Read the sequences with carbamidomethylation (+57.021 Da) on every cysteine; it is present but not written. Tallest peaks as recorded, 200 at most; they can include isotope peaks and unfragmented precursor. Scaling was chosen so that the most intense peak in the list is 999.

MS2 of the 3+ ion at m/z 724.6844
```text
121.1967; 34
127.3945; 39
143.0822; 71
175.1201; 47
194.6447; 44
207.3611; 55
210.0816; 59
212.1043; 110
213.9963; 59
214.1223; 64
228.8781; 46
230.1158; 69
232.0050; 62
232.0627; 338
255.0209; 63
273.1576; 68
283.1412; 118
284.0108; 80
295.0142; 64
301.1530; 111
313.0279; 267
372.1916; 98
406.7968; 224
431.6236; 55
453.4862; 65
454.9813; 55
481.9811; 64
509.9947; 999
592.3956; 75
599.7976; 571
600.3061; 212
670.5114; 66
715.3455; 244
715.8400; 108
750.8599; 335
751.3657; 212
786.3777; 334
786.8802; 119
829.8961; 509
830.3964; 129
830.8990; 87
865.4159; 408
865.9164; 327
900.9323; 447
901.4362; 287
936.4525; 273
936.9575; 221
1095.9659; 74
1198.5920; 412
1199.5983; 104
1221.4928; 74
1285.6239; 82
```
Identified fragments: 175.12: y1, 1198.59: y13, 599.80: y13^2, 1285.62: y14, 715.35: y16^2, 750.86: y17^2, 786.38: y18^2, 829.90: y19^2, 865.42: y20^2, 900.93: y21^2, 936.45: y22^2, 143.08: b2, 230.12: b3, 301.15: b4, 372.19: b5, 212.10: b3-18, 283.14: b4-18, 273.16: a4, 214.12: int(AAA), 751.37: y17^2 13C, 786.88: y18^2 13C, 830.40: y19^2 13C, 830.90: y19^2 13C2, 865.92: y20^2 13C, 901.44: y21^2 13C, 936.96: y22^2 13C, 1199.60: y13 13C
Candidate: AASAAAASAASGSPGPGEGSAGGEKR
Probability correct: 90%
PTMs: none
Molecular formula: C86H142N30O36
Calculated mass: 2171.0203 Da
Explained intensity: 64%
Protein's organism: Homo sapiens
Precursor neutral mass: 2171.031 Da
Order taken from the database: S11-G12, P14-K25

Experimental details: Sample source (organism): Homo sapiens. Fragmentation was done with HCD.